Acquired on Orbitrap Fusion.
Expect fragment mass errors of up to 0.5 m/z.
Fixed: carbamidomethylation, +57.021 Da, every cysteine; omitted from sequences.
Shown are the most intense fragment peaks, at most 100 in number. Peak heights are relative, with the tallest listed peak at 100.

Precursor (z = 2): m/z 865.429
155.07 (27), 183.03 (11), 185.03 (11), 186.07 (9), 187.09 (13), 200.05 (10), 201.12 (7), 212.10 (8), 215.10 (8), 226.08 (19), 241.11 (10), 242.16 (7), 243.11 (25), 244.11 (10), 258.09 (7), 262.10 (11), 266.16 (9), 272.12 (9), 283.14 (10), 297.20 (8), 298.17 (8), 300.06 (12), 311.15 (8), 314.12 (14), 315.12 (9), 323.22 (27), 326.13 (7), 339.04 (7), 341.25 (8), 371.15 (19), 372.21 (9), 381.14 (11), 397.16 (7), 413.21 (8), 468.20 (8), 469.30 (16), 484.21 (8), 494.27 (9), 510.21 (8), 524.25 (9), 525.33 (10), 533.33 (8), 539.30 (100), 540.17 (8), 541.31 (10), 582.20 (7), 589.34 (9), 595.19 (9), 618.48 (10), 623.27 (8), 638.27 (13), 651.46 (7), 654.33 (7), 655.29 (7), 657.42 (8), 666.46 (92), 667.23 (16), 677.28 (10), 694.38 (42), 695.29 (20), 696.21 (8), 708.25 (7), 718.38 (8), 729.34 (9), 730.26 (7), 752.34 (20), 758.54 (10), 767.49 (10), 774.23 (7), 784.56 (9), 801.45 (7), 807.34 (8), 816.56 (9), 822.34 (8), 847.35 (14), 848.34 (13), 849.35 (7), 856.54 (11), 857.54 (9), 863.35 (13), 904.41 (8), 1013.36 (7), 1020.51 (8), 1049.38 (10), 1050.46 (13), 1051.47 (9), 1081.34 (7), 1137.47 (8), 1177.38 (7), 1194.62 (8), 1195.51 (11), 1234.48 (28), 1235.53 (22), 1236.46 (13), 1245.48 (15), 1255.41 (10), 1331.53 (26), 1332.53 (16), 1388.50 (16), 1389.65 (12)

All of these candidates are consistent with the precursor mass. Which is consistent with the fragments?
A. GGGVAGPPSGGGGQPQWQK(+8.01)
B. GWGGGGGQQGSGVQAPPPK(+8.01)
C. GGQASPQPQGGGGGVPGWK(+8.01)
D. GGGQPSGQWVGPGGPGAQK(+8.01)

Best fit: A
Series b and y, matched ions: 13 for A, 4 for B, 10 for C and 8 for D.

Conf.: 98%
Labelled peaks: y1 = 155.07, a4 = 243.11, y2-NH3 = 266.16, y2 = 283.14, a5 = 314.12, a6 = 371.15, b6-H2O = 381.14, a7 = 468.20, y3 = 469.30, y13(2+) = 666.46, y5-NH3 = 677.28, y5 = 694.38, y5 isotope = 695.29, y6 = 822.34, parent-H2O(2+) = 856.54, y10 = 1050.46, y10 isotope = 1051.47, y11 = 1137.47, y12 = 1234.48, y12 isotope = 1235.53, y13 = 1331.53, y13 isotope = 1332.53, y14 = 1388.50, y14 isotope = 1389.65